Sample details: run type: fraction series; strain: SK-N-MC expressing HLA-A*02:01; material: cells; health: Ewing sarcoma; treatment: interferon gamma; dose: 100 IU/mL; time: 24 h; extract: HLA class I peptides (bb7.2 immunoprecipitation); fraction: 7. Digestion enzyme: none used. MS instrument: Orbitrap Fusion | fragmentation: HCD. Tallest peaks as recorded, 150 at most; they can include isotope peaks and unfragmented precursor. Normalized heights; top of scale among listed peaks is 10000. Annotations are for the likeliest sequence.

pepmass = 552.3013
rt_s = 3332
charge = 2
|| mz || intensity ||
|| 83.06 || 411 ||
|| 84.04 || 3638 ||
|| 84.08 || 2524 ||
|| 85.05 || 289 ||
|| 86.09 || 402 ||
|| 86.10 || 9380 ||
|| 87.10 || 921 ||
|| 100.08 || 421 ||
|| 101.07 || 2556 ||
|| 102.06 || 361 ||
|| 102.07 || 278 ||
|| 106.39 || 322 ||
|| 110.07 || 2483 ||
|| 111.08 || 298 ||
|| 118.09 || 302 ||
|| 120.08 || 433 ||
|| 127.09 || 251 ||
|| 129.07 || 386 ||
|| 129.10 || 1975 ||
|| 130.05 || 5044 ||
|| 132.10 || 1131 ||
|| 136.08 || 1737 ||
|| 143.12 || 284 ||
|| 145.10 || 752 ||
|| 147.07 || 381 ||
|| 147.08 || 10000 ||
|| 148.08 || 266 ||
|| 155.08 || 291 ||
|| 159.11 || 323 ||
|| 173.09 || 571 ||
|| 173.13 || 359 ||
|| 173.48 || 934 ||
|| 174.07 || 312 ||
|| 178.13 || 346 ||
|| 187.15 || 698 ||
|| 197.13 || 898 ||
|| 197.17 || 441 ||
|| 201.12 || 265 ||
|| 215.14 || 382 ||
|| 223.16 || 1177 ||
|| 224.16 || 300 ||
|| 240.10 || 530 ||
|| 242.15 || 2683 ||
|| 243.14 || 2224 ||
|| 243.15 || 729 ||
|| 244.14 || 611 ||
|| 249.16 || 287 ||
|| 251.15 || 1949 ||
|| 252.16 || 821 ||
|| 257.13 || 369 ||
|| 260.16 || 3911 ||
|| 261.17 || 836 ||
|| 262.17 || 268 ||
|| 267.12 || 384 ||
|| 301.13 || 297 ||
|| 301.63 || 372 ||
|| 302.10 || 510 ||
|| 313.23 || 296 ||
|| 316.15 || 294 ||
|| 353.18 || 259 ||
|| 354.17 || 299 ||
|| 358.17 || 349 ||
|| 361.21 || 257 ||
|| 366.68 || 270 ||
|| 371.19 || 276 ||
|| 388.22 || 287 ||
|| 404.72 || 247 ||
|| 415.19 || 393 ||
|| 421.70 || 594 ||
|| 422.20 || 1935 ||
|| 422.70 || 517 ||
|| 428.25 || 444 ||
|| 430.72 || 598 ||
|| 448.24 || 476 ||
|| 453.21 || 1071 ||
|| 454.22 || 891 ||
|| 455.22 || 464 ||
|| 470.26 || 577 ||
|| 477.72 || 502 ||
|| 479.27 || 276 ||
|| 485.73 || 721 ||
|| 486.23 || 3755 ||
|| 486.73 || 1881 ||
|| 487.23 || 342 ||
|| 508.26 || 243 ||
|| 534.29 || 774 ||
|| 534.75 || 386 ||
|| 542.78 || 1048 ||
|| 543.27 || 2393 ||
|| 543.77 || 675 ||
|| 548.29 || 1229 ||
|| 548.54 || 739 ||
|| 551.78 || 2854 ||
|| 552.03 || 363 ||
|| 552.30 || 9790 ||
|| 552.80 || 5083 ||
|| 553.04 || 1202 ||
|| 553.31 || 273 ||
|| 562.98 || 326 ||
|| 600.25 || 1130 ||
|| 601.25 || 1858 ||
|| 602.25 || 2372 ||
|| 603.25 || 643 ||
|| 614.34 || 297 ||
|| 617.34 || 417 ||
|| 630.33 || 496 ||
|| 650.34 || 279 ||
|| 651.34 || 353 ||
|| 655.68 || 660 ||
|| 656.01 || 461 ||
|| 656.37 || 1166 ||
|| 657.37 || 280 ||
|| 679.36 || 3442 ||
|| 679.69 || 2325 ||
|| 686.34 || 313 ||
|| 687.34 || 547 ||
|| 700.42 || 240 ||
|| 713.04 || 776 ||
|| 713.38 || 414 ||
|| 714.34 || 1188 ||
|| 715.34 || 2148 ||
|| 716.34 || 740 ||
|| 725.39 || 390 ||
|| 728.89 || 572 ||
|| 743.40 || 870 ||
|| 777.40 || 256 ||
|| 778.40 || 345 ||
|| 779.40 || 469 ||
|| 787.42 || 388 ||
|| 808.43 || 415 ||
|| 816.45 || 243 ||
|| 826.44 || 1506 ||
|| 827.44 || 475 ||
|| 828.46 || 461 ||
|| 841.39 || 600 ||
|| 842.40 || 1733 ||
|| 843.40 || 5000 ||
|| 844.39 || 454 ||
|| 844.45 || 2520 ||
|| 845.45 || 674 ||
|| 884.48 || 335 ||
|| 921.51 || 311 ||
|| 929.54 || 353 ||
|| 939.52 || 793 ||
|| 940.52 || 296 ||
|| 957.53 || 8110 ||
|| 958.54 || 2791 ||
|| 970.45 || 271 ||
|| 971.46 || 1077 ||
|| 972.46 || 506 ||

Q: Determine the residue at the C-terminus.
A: Glutamine (Q).

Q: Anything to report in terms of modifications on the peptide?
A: Negative.

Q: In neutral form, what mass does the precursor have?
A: With 1.00728 as the proton mass, (m/z − 1.00728) × 2 = 1102.588 Da.

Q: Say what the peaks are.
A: y1 +Q at 147.08 | y2 +L at 260.16 | y3 +T at 361.21 | y4 +S at 448.24 | b3 +KLA at 313.23 | b4 +D at 428.25 | b6 +DL at 656.37 | b7 +S at 743.40 | b8 +T at 844.45 | b9 +L at 957.53 | b9^2+ at 479.27 | y1-18 at 129.07 | y1-17 at 130.05 | y2-18 at 242.15 | y2-17 at 243.14 | b7-18 at 725.39 | b8-18 at 826.44 | b9-18 at 939.52 | b9-18^2+ at 470.26 | a8 at 816.45 | a9 at 929.54 | precursor^2+ at 552.30 | ADD internal at 302.10 | DLS internal at 316.15 | LADD internal at 415.19 | Q-17 immonium at 84.04 | K-17 immonium at 84.08 | L/I immonium at 86.10 | Q immonium at 101.07 | Q-17 immonium iso1 at 85.05 | L/I immonium iso1 at 87.10 | Q immonium iso1 at 102.07 | y1 iso1 at 148.08 | y2-18 iso1 at 243.15 | y2-17 iso1 at 244.14 | y2 iso1 at 261.17 | y2 iso2 at 262.17 | precursor^2+ iso1 at 552.80 | b6 iso1 at 657.37 | b8-18 iso1 at 827.44 | b8 iso1 at 845.45 | b9-18 iso1 at 940.52 | b9 iso1 at 958.54

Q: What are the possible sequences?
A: KLADDLSTLQ, high
Another precursor seems to contribute: HLSDM(ox)LQQL (2+, m/z 550.77): y1 at 132.10 | b2 at 251.15 | y3 at 388.22 | b4 at 453.21 | b5 at 600.25 | b7 at 841.39